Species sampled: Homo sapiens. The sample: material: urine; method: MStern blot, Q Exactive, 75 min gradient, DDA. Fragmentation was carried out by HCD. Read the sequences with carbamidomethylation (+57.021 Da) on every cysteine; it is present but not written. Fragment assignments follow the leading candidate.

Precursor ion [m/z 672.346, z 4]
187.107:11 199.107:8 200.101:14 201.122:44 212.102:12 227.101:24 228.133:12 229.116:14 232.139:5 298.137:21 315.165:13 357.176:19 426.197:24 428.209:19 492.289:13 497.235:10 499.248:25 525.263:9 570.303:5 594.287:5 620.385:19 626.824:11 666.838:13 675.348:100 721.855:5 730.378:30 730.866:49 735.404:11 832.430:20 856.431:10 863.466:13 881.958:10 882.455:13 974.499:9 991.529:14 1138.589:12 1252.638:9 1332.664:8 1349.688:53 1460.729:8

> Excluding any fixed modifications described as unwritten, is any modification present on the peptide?
None to report.

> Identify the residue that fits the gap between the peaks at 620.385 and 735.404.
For a gap of 115.019, the match is aspartate (D), with residue mass 115.027.

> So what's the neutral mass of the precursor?
2685.355 Da, obtained as 4 × (m/z − 1.00728).

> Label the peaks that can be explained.
internal VS (187.107) | internal PE-CO (199.107) | internal QA (200.101) | a2 (201.122) | internal PN (212.102) | internal PE (227.101) | internal QV (228.133) | b2 (229.116) | y2 (232.139) | internal APE (298.137) | internal QVS (315.165) | b3 (357.176) | internal PEAQ (426.197) | b4 (428.209) | y4 (492.289) | b5 (499.248) | internal PEAQV (525.263) | y5 (620.385) | y10 2+ (626.824) | y11-NH3 2+ (666.838) | y11 2+ (675.348) | y12-H2O 2+ (730.378) | y12-NH3 2+ (730.866) | y6 (735.404) | y14 2+ (832.430) | y7 (863.466) | y15 2+ (881.958) | y15 2+ isotope (882.455) | y8-NH3 (974.499) | y8 (991.529) | y9 (1138.589) | y10 (1252.638) | y11-NH3 (1332.664) | y11 (1349.688) | y12-NH3 (1460.729)

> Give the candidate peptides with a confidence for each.
DLQAAPEAQVSVQPNFQQDKFLGR (0.99)